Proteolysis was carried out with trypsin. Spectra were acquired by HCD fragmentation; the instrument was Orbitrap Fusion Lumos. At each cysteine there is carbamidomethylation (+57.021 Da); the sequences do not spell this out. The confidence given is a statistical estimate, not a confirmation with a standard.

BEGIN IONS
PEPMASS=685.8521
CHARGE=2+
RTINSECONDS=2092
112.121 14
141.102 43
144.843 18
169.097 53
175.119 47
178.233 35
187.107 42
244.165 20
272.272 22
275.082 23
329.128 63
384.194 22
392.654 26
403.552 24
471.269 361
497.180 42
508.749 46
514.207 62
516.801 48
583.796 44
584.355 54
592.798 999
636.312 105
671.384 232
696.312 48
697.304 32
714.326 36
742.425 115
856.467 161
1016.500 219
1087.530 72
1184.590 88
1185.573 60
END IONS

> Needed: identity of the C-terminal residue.
That is arginine (R).

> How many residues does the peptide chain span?
Residue count: 13.

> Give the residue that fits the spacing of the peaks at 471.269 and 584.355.
A gap of 113.086 fits leucine or isoleucine (L/I), residue mass 113.084.

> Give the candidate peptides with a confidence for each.
VSPACNASLPAQR (prob. 90%)

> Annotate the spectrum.
b2-H2O (169.097), y1 (175.119), b2 (187.107), internal CN (275.082), internal PAC (329.128), y4 (471.269), y9++ (508.749), internal PACNA (514.207), y11-H2O++ (583.796), y5 (584.355), y11++ (592.798), y12++ (636.312), y6 (671.384), y7 (742.425), y8 (856.467), y9 (1016.500), y10 (1087.530), y11 (1184.590)

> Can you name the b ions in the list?
b2.